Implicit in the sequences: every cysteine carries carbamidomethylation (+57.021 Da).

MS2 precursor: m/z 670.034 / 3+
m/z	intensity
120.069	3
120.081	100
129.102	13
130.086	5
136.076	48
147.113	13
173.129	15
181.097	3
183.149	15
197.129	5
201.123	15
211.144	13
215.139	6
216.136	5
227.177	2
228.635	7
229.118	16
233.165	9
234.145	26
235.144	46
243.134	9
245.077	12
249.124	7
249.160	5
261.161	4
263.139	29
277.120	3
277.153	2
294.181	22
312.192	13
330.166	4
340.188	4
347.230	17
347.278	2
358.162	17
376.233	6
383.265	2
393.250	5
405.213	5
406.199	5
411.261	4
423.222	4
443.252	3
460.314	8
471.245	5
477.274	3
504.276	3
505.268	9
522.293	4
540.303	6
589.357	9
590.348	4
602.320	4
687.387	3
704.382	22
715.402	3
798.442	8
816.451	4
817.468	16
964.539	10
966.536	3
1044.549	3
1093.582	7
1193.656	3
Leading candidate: VYIEPLTVEFLDEILSK [0.99]
PTMs: none; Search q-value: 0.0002
Peak identities: 120.081 -> imm(F); 136.076 -> imm(Y); 235.144 -> a(2); 263.139 -> b(2); 234.145 -> y(2); 294.181 -> PLT-H2O internal; 704.382 -> y(6); 358.162 -> LDE internal; 347.230 -> y(3); 229.118 -> VE internal; 817.468 -> y(7); 183.149 -> PL-CO internal; 201.123 -> TV internal; 173.129 -> TV-CO internal; 129.102 -> y(1)-H2O; 147.113 -> y(1); 211.144 -> PL internal; 312.192 -> PLT internal; 245.077 -> DE internal; 964.539 -> y(8); 243.134 -> IE internal; 589.357 -> y(5); 233.165 -> FL-CO internal; 505.268 -> b(4); 460.314 -> y(4); 798.442 -> b(7)-H2O; 1093.582 -> y(9); 249.124 -> EF-CO internal; 215.139 -> LT internal; 540.303 -> PLTVE internal; 249.160 -> YI-CO internal; 197.129 -> LT-H2O internal; 471.245 -> LDEI internal; 130.086 -> y(1)-NH3; 406.199 -> YIE internal; 216.136 -> y(2)-H2O; 411.261 -> PLTV internal; 602.320 -> b(5); 340.188 -> IEP internal; 330.166 -> TVE internal; 816.451 -> b(7); 261.161 -> FL internal; 715.402 -> b(6); 277.120 -> EF internal; 443.252 -> LTVE internal; 477.274 -> a(4); 277.153 -> YI internal; 227.177 -> IL internal

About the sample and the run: Digested with trypsin. MS instrument: Q Exactive HF | fragmentation: HCD.